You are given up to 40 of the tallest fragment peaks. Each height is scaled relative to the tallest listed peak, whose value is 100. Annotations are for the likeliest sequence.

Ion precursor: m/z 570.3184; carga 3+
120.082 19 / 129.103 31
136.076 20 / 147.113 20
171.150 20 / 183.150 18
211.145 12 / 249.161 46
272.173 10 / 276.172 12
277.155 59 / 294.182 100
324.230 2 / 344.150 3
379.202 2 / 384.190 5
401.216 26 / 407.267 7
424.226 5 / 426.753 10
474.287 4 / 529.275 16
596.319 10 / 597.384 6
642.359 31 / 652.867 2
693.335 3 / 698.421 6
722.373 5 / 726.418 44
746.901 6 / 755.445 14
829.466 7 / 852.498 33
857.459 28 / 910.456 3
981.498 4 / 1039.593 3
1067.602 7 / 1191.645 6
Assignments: 401.216 [y3], 529.275 [y4], 642.359 [y5], 755.445 [y6], 852.498 [y7], 426.753 [y7(2+)], 726.418 [b6], 857.459 [b7], 1067.602 [b9], 384.190 [y3-NH3], 698.421 [a6], 829.466 [a7], 324.230 [int PLL]
Best candidate: LREVVEMPLLQPER
Confidence in the match: 0.90
Close rivals: none
Theoretical neutral mass: 1707.9342 Da
Precursor error: -0.5 ppm
Explained intensity: 34%
Backbone bonds with an ion: 6 of 13
Protein's organism: Plasmodium falciparum
Observed mass: 1707.933 Da

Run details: The sample is from Plasmodium falciparum 3D7. The study identifies proteins associated with var virulence gene regulatory elements in Plasmodium falciparum by targeting a tagged, catalytically inactive Cas9 to var promoters or introns, cross-linking, and immunoprecipitating chromatin for label-free proteomics. A non-targeted dCas9 strain served as background control, with replicate immunoprecipitations per strain. Sample details: strain: 3D7. Cleaved with trypsin. How were the spectra acquired? On Q Exactive HF-X, using HCD.